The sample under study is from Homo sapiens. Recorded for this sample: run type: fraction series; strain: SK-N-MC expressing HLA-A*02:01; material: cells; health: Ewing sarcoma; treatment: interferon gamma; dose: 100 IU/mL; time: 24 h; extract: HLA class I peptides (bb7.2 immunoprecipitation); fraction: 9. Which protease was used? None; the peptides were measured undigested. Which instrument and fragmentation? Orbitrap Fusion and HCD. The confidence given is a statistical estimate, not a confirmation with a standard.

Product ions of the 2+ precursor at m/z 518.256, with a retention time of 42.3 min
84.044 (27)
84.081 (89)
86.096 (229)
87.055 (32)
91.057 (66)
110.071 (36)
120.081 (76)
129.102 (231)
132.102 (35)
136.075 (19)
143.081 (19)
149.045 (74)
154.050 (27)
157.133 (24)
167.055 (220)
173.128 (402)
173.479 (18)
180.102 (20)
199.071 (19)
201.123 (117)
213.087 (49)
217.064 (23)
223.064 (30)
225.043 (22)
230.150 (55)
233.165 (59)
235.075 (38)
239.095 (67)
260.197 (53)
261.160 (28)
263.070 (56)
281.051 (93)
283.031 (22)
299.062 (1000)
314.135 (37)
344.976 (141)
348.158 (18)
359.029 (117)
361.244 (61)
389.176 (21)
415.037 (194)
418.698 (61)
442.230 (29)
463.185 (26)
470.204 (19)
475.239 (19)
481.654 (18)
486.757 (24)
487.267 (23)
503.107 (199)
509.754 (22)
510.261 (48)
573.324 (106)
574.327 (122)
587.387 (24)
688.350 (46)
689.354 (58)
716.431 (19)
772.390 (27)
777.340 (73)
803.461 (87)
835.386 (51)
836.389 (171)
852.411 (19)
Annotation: {"K-NH3 immonium": 84.081, "L/I immonium": 86.096, "y1": 132.102, "a2": 173.128, "b2": 201.123, "y2": 260.197, "int. PDT": 314.135, "b3": 348.158, "y3": 361.244, "int. PDTK": 442.230, "b4": 463.185, "y5": 573.324, "y6": 688.350, "y7": 835.386}
Best candidate: SLM[Oxidation]DPDTKL - secure
Backbone bonds with an ion: 6 of 8; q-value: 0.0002; From protein: Actin-related protein 2/3 complex subunit 3 (ARPC3, O15145); Taxon: Homo sapiens; Measured neutral mass: 1034.497 Da; Order taken from the database: S1-L2, P5-D6